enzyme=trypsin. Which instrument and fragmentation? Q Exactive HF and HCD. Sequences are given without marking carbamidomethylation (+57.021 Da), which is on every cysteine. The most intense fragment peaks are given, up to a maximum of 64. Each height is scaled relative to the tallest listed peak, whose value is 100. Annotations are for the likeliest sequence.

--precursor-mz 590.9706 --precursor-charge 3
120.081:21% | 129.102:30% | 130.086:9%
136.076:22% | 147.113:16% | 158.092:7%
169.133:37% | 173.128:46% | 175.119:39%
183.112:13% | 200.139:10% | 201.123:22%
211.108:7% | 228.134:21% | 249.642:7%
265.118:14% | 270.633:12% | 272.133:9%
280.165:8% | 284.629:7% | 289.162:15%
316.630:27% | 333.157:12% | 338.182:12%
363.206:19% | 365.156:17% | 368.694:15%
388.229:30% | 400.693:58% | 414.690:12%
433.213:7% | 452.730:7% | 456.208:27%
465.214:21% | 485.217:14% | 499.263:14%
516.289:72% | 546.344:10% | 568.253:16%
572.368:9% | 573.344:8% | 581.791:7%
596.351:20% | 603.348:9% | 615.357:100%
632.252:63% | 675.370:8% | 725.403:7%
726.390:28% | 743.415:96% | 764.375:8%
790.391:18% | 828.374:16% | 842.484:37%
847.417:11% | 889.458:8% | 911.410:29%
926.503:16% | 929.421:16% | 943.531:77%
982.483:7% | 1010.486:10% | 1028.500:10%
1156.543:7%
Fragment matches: 175.119: y1, 289.162: y2, 388.229: y3, 516.289: y4, 615.357: y5, 743.415: y6, 842.484: y7, 943.531: y8, 201.123: b2, 338.182: b3, 485.217: b4, 632.252: b5, 316.630: b5++, 365.156: b6++, 828.374: b7, 414.690: b7++, 929.421: b8, 465.214: b8++, 1156.543: b10, 158.092: y1-NH3, 272.133: y2-NH3, 499.263: y4-NH3, 726.390: y6-NH3, 926.503: y8-NH3, 183.112: b2-H2O, 568.253: b5-CH4SO, 764.375: b7-CH4SO, 911.410: b8-H2O, 456.208: b8-H2O++, 1010.486: b9-H2O, 173.128: a2, 200.139: int. VQ-CO, 228.134: int. VQ
Putative peptide: TVHM(+15.99)M(+15.99)PVTVQVQVNR 99%
Monoisotopic mass: 1769.8917 Da
Precursor mass error: -1.0 ppm
Intensity explained: 68%
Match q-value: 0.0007
Residues whose order the peaks leave open: T1-V2